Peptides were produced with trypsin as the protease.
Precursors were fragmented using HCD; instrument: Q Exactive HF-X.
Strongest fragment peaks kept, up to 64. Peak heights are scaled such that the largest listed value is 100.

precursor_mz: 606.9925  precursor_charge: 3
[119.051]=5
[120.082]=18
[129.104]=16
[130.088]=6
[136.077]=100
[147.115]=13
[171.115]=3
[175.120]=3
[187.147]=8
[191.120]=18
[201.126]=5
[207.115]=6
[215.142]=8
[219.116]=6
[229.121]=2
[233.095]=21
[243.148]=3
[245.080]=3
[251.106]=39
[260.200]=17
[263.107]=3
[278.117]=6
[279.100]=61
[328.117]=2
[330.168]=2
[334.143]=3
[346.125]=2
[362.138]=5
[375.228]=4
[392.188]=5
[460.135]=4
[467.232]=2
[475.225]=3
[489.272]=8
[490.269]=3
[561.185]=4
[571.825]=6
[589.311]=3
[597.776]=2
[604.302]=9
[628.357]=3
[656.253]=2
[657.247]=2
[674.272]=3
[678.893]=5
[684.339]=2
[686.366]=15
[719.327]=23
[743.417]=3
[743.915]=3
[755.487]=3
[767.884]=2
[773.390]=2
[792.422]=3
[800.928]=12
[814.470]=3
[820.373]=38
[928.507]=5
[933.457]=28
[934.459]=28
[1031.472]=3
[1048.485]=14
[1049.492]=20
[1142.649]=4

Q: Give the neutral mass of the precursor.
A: The neutral mass is 1817.956 Da, from (m/z − 1.00728) × 3.

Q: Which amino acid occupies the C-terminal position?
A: That is arginine (R).

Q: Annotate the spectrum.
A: 175.120 [y1] | 589.311 [y5] | 686.366 [y6] | 814.470 [y7] | 928.507 [y8] | 1142.649 [y10] | 571.825 [y10++] | 678.893 [y12++] | 743.417 [y13++] | 800.928 [y14++] | 219.116 [b2] | 334.143 [b3] | 792.422 [y14-NH3++] | 191.120 [a2] | 120.082 [Imm-F] | 743.915 [y13++ iso1]

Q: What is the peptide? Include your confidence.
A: AFDETITINKPTANQR
Match probability: 99%
Probably co-isolated: YDLTDDNDLK, charge 2, m/z 606.28; its peaks: 147.115 [y1] | 260.200 [y2] | 279.100 [b2] | 375.228 [y3] | 392.188 [b3] | 489.272 [y4] | 604.302 [y5] | 719.327 [y6] | 820.373 [y7] | 933.457 [y8] | 1048.485 [y9]